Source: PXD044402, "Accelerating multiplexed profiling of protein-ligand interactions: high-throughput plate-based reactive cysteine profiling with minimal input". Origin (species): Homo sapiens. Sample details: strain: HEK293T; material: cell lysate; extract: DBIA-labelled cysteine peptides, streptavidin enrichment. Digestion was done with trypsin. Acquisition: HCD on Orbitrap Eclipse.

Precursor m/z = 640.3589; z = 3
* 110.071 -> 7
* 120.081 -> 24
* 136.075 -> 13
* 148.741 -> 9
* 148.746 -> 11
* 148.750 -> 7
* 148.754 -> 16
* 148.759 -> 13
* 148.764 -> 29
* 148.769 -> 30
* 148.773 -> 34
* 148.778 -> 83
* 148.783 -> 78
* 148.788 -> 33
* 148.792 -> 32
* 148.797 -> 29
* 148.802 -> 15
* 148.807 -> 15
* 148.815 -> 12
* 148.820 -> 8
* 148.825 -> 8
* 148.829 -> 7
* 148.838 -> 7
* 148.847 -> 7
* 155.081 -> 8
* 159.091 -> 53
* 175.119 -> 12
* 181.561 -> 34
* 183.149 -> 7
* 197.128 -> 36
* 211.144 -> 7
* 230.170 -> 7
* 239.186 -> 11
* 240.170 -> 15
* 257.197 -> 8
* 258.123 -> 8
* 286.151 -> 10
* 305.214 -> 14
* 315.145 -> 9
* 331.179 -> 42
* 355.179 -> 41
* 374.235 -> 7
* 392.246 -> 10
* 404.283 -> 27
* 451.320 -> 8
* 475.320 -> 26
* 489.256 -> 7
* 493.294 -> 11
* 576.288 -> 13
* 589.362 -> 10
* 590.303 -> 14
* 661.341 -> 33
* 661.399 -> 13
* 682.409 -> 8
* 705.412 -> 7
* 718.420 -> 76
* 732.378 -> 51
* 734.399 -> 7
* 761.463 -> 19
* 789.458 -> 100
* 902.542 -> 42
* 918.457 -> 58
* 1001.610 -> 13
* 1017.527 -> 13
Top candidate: [TMTpro]-VAWGALVWAATWQR
Chance of being right: 0.99
Other candidates: none found
Chemical formula: C86[13C]7H136N22[15N]2O20
Calculated mass: 1918.0538 Da
Cleavages seen: 12 of 13
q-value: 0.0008
Protein: GH3 domain-containing protein (GHDC, Q8N2G8)
Location: 39-52
Taxon: Homo sapiens
Precursor neutral mass: 1918.055 Da
Peak annotations: Imm-W (159.091), y1 (175.119), int AW (258.123), y2-NH3 (286.151), whole tag (305.214), int WQ (315.145), b1 (404.283), b2 (475.320), y3 (489.256), y4 (590.303), y5 (661.341), b3 (661.399), b4 (718.420), y6 (732.378), a5 (761.463), b5 (789.458), b6 (902.542), y7 (918.457), b7 (1001.610), y8 (1017.527)